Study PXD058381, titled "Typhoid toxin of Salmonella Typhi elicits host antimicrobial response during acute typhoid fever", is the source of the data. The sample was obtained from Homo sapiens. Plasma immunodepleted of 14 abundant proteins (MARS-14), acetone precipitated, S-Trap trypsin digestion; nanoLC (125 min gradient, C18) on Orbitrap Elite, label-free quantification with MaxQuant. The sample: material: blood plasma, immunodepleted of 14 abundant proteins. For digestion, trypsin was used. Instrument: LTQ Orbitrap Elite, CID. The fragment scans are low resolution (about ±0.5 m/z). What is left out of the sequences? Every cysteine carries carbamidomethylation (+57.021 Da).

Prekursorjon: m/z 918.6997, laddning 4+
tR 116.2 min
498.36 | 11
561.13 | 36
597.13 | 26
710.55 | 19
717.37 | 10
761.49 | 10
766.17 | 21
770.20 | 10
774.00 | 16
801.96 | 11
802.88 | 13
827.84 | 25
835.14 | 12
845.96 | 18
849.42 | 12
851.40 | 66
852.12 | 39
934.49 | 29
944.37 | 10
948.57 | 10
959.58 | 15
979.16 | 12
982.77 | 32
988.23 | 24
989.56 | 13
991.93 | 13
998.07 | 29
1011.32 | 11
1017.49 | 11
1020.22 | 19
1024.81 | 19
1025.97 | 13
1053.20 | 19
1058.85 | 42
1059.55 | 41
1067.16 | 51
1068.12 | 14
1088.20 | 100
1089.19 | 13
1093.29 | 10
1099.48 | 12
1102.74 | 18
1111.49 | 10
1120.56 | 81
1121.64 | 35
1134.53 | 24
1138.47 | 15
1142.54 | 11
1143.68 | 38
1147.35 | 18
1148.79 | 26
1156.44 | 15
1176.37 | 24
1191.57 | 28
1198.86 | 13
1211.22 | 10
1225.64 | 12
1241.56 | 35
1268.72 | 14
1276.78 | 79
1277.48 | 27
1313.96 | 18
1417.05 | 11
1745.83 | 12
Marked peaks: 498.36 [y4+] | 597.13 [y5+] | 710.55 [y6+] | 1120.56 [y10+] | 561.13 [y10++] | 1191.57 [y11+] | 1111.49 [y28+++] | 1143.68 [y29+++] | 959.58 [b15++] | 1067.16 [b17++] | 1148.79 [b18++] | 766.17 [b18+++] | 1276.78 [b21++] | 851.40 [b21+++] | 988.23 [b25+++] | 1088.20 [b28+++] | 827.84 [y15++ or b20+++] | 1121.64 [y10+ M+1]
What it could be: {"KDPKEYANQFMWEYSTNYGQAPLSLLVSYTK": "confident"}
Modifications: none; Precursor mass error: +1.2 ppm; Protein's organism: Homo sapiens